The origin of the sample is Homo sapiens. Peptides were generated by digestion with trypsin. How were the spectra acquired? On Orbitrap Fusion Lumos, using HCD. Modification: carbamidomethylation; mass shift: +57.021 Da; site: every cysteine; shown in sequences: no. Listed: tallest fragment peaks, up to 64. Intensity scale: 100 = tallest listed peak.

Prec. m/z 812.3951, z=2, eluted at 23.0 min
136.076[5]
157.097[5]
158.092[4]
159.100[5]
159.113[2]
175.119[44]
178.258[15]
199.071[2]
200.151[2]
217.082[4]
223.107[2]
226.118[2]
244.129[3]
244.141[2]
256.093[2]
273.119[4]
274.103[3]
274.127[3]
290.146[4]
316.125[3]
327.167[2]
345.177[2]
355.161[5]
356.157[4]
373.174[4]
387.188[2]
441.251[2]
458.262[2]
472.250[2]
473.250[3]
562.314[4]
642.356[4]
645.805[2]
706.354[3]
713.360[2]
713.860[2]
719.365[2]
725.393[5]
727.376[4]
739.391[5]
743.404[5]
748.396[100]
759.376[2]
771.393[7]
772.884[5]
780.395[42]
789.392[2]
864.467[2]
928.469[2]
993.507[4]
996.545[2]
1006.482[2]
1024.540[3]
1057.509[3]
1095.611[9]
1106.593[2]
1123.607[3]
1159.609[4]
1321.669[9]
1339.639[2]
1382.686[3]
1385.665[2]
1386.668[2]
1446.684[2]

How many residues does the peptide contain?
14 residues.

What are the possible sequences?
VGSEIERM(ox)GLVM(ox)DR, probability 99%

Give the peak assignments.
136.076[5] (?)
157.097[5] (b2)
158.092[4] (y1-NH3)
159.100[5] (?)
159.113[2] (?)
175.119[44] (y1)
178.258[15] (?)
199.071[2] (?)
200.151[2] (?)
217.082[4] (?)
223.107[2] (?)
226.118[2] (b3-H2O)
244.129[3] (b3)
244.141[2] (?)
256.093[2] (int. GSE-H2O)
273.119[4] (y2-NH3)
274.103[3] (int. GSE)
274.127[3] (?)
290.146[4] (y2)
316.125[3] (?)
327.167[2] (?)
345.177[2] (a4)
355.161[5] (b4-H2O)
356.157[4] (?)
373.174[4] (b4)
387.188[2] (int. GSEI)
441.251[2] (?)
458.262[2] (?)
472.250[2] (y4-CH4SO)
473.250[3] (?)
562.314[4] (?)
642.356[4] (y6-CH4SO)
645.805[2] (?)
706.354[3] (y6)
713.360[2] (?)
713.860[2] (?)
719.365[2] (?)
725.393[5] (?)
727.376[4] (?)
739.391[5] (?)
743.404[5] (a7)
748.396[100] (?)
759.376[2] (?)
771.393[7] (b7)
772.884[5] (?)
780.395[42] (p-CH4SO^2+)
789.392[2] (y7-CH4SO)
864.467[2] (?)
928.469[2] (?)
993.507[4] (?)
996.545[2] (?)
1006.482[2] (?)
1024.540[3] (b10-CH4SO)
1057.509[3] (?)
1095.611[9] (?)
1106.593[2] (?)
1123.607[3] (b11-CH4SO)
1159.609[4] (?)
1321.669[9] (?)
1339.639[2] (?)
1382.686[3] (?)
1385.665[2] (b13-CH4SO)
1386.668[2] (b13-CH4SO 13C)
1446.684[2] (?)